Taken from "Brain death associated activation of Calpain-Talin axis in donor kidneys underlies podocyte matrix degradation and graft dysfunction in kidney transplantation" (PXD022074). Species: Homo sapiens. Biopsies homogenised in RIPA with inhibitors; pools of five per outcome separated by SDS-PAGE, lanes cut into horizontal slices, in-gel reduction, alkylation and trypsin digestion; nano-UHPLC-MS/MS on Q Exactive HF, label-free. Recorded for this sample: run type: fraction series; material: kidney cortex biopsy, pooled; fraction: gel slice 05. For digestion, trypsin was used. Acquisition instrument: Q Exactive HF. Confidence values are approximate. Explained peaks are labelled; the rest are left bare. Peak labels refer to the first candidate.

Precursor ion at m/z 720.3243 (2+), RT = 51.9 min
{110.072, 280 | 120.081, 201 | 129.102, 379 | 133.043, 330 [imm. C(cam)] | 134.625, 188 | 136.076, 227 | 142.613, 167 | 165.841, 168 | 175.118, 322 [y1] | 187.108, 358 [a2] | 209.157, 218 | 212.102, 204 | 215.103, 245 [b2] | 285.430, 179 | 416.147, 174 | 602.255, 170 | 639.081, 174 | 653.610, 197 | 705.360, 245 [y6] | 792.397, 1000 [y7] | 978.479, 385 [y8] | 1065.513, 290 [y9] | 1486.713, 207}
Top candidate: DVC(cam)SWSTGMQLR (secure, 99%)
Modified residues: carbamidomethylation on C3
Chemical formula: C59H94N18O20S2
Calculated monoisotopic mass: 1438.6333 Da
Error: +0.5 ppm
Bonds covered: 6 of 11
Species: Homo sapiens